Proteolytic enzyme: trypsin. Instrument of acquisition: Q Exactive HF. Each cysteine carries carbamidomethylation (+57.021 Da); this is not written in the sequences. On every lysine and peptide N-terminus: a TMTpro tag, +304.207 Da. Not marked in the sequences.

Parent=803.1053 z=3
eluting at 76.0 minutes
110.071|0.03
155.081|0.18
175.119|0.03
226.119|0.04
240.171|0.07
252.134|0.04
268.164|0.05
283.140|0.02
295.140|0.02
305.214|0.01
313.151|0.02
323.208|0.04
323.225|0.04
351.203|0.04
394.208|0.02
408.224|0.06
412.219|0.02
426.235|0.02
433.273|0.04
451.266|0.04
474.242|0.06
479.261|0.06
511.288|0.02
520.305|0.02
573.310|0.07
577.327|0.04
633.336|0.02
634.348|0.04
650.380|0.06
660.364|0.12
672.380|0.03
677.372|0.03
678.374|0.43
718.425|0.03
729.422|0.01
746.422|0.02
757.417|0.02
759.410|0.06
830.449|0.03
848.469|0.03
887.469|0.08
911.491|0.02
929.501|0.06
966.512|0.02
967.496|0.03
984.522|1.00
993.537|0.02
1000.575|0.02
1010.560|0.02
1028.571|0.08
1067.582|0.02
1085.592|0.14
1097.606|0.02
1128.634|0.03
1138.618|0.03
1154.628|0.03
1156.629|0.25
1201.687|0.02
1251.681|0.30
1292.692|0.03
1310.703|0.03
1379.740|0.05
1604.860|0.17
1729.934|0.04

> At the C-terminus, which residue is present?
Arginine (R).

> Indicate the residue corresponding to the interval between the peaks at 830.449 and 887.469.
The distance between the peaks is 57.020, which fits the residue mass of glycine (G), 57.021.

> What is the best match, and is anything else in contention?
QSGTPPGVGAPGIPGASVVGGAGGR, 99%

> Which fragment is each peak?
155.081 [int(PG)], 175.119 [y1], 226.119 [int(GAP)], 252.134 [int(PPG)], 268.164 [int(PGI)], 283.140 [int(GAPG)], 305.214 [intact tag], 313.151 [int(PGAS)], 351.203 [int(PPGV)], 408.224 [int(PPGVG)], 412.219 [int(PGASV)], 433.273 [b1], 474.242 [y6], 479.261 [int(PPGVGA)], 511.288 [int(PGASVV)], 520.305 [b2], 573.310 [y7], 577.327 [b3], 650.380 [a4], 660.364 [b4-H2O], 672.380 [y8], 678.374 [b4], 757.417 [b5-H2O], 759.410 [y9], 830.449 [y10], 887.469 [y11], 911.491 [b7-H2O], 929.501 [b7], 966.512 [y12-H2O], 967.496 [y12-NH3], 984.522 [y12], 1000.575 [a8], 1010.560 [b8-H2O], 1028.571 [b8], 1067.582 [b9-H2O], 1085.592 [b9], 1097.606 [y13], 1128.634 [a10], 1138.618 [b10-H2O], 1154.628 [y14], 1156.629 [b10], 1251.681 [y15], 1292.692 [b12-H2O], 1310.703 [b12], 1379.740 [y17], 1729.934 [y21]